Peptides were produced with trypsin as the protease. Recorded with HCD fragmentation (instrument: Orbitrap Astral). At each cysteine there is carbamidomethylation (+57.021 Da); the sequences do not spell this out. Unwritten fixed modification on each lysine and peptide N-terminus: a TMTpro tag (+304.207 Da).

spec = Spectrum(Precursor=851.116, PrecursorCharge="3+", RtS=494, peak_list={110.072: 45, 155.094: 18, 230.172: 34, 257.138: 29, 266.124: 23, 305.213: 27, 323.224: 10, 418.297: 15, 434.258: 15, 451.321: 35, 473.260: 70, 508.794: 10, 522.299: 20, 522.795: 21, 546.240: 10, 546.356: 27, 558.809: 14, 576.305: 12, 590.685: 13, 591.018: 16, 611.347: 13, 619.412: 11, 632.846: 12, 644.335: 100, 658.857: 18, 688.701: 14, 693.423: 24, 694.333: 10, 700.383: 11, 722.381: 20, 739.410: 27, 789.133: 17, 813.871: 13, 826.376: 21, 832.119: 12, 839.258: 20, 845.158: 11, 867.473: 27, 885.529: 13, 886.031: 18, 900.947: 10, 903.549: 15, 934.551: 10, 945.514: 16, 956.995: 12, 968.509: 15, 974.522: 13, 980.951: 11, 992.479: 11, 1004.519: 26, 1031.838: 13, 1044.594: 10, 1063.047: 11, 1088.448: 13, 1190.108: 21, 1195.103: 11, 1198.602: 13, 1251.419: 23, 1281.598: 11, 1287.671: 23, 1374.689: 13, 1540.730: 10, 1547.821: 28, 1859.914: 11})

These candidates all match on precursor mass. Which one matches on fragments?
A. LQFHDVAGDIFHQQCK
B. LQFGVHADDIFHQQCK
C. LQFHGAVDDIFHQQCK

A: LQFHDVAGDIFHQQCK. For the b and y ions, the match counts are 17 for A, 13 for B and 13 for C.

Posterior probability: 99%
Peaks accounted for: imm(H) = 110.072; int(HQ) = 266.124; intact tag = 305.213; b1+ = 418.297; y1+ = 451.321; b5++ = 473.260; b6++ = 522.795; b2+ = 546.356; y6++ = 576.305; y2+ = 611.347; y7++ = 632.846; b9++ = 644.335; b3+ = 693.423; y3-NH3+ = 722.381; y3+ = 739.410; y4+ = 867.473; b5+ = 945.514; y5+ = 1004.519; b6+ = 1044.594; b9+ = 1287.671; b11+ = 1547.821